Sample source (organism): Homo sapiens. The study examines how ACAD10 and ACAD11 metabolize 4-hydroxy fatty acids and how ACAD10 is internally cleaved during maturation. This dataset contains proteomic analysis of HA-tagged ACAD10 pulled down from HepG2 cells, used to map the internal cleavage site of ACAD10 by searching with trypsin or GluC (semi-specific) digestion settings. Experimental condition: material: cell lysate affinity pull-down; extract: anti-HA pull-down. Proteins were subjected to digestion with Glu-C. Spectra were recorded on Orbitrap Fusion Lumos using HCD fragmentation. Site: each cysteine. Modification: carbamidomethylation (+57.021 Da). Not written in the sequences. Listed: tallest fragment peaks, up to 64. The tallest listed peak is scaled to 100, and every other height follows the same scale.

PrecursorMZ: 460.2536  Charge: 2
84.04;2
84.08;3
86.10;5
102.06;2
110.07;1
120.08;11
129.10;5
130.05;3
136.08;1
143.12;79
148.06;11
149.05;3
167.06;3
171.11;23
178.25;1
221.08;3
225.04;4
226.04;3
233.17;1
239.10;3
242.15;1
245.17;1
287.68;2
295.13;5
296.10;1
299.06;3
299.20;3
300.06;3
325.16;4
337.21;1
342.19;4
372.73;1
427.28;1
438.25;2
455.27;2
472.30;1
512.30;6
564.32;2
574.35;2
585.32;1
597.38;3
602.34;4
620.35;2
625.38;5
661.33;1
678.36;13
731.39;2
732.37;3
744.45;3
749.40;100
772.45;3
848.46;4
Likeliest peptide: AVANRLFE
Conf.: near certain
Competing matches: none close
Molecular formula: C41H66N12O12
Mass error: +0.4 ppm
Intensity explained: 82%
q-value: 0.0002
From protein: Ribosomal RNA processing protein 1 homolog A (RRP1, P56182)
Protein positions: 302-309
Protein's organism: Homo sapiens
Precursor neutral mass: 918.493 Da
Annotated peaks:
148.06: y1
295.13: y2
564.32: y4
678.36: y5
749.40: y6
848.46: y7
171.11: b2
242.15: b3
512.30: b5
625.38: b6
772.45: b7
130.05: y1-H2O
661.33: y5-NH3
731.39: y6-H2O
732.37: y6-NH3
143.12: a2
597.38: a6
744.45: a7
342.19: internal ANR
455.27: internal ANRL
84.04: imm E-H2O
86.10: imm L/I
102.06: imm E
120.08: imm F